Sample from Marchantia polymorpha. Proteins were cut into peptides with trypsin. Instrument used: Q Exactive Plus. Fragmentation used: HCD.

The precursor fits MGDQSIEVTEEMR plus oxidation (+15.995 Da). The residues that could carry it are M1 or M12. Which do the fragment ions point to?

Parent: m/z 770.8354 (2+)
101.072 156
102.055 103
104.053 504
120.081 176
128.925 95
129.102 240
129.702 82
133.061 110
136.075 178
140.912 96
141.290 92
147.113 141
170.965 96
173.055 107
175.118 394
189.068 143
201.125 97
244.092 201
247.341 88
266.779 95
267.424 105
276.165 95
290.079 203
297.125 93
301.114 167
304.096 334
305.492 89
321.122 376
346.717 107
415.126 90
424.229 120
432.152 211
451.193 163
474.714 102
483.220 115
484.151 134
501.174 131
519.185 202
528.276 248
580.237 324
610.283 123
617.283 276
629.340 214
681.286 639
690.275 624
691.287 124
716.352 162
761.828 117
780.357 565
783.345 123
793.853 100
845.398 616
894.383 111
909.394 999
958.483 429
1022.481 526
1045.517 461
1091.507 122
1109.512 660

Modified at M12: MGDQSIEVTEEM(+15.99)R. The evidence from y5+ at 681.286, y7+ at 909.394 and y9+ at 1109.512 fits M12 and not M1.

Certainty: very strong
Peak labels:
| m/z | ion |
|---|---|
| 909.394 | y7+ |
| 1109.512 | y9+ |
| 681.286 | y5+ |
| 845.398 | y7-CH4SO+ |
| 780.357 | y6+ |
| 1022.481 | y8+ |
| 104.053 | immonium M |
| 1045.517 | y9-CH4SO+ |
| 958.483 | y8-CH4SO+ |
| 175.118 | y1+ |
| 304.096 | b3+ |
| 580.237 | y4+ |
| 617.283 | y5-CH4SO+ |
| 432.152 | b4+ |
| 519.185 | b5+ |
| 244.092 | int. DQ |
| 301.114 | int. GDQ |
| 451.193 | y3+ |
| 716.352 | y6-CH4SO+ |
| 101.072 | immonium Q |
| 189.068 | b2+ |
| 501.174 | b5-H2O+ |
| 610.283 | y10-H2O++ |
| 1091.507 | y9-H2O+ |
| 761.828 | prec-H2O++ |
| 173.055 | int. GD |
| 102.055 | immonium E |
| 201.125 | int. SI |
| 415.126 | b4-NH3+ |